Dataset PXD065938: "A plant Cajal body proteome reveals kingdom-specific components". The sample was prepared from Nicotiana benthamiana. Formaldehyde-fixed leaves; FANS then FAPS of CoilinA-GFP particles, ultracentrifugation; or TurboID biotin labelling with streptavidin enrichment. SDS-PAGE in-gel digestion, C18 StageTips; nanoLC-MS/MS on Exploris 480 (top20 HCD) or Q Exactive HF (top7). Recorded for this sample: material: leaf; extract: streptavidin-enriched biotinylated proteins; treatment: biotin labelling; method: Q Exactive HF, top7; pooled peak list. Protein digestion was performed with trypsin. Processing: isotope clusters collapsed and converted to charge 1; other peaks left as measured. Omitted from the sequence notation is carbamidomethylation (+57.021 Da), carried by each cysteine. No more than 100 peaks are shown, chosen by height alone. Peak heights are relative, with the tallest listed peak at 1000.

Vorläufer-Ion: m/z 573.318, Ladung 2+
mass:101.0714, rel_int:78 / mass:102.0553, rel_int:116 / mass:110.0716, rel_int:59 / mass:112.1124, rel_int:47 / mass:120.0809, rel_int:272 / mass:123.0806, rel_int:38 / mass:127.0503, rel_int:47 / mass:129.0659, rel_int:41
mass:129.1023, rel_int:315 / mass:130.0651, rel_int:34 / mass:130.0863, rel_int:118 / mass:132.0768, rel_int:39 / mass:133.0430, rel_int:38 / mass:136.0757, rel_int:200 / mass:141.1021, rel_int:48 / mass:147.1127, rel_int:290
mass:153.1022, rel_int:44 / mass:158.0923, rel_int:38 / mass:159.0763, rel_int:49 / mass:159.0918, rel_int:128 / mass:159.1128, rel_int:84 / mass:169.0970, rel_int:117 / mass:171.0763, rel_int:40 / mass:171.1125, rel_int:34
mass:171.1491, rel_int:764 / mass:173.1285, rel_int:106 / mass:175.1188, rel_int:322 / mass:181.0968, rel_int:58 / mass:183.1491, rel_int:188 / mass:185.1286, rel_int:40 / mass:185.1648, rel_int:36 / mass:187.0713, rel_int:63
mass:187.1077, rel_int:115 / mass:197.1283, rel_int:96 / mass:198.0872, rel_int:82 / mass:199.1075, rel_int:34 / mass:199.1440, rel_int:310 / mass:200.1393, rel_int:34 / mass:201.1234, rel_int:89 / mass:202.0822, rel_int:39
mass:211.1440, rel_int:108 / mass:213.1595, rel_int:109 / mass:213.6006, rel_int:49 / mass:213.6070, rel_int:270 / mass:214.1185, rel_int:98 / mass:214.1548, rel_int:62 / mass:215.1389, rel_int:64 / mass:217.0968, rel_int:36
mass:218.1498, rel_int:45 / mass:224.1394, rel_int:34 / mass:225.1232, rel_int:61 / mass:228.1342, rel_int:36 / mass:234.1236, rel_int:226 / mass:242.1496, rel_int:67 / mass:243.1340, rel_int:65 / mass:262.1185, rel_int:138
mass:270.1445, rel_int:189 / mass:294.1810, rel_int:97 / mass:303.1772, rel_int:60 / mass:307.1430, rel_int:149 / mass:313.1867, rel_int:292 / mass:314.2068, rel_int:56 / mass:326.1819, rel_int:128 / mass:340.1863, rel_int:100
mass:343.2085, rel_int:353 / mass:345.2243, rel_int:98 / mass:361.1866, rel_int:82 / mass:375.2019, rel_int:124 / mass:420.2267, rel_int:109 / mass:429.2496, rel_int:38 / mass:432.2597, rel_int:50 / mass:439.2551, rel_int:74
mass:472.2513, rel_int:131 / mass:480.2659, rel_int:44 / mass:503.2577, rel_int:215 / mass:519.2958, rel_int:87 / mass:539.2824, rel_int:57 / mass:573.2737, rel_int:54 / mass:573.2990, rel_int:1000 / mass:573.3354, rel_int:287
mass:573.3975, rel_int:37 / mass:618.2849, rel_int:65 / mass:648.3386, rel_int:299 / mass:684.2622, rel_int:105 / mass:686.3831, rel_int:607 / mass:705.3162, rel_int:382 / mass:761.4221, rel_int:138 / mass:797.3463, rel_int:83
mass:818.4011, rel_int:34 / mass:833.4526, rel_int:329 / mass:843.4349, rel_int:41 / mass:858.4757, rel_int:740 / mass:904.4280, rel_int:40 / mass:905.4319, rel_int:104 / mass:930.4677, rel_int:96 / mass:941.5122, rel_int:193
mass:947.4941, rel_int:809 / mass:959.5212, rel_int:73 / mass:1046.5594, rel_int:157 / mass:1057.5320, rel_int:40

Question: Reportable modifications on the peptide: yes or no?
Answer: Modifications to report: none.

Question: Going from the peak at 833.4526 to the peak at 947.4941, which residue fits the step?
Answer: Measured gap 114.0415 versus residue mass 114.0429: a match to asparagine (N).

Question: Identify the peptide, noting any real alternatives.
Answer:
1) VVNFLTEPAR (prob. 0.98)

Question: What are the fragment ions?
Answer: 175.1188 = y1, 343.2085 = y3, 472.2513 = y4, 686.3831 = y6, 833.4526 = y7, 947.4941 = y8, 1046.5594 = y9, 199.1440 = b2, 313.1867 = b3, 158.0923 = y1-NH3, 326.1819 = y3-NH3, 930.4677 = y8-NH3, 171.1491 = a2, 361.1866 = internal-VNF, 375.2019 = internal-NFL, 102.0553 = imm(E), 120.0809 = imm(F)
Likely also present: VSTPIEVLCK (2+), giving 147.1127 = y1, 187.1077 = b2, 307.1430 = y2, 420.2267 = y3, 519.2958 = y4, 648.3386 = y5, 761.4221 = y6, 858.4757 = y7, 959.5212 = y8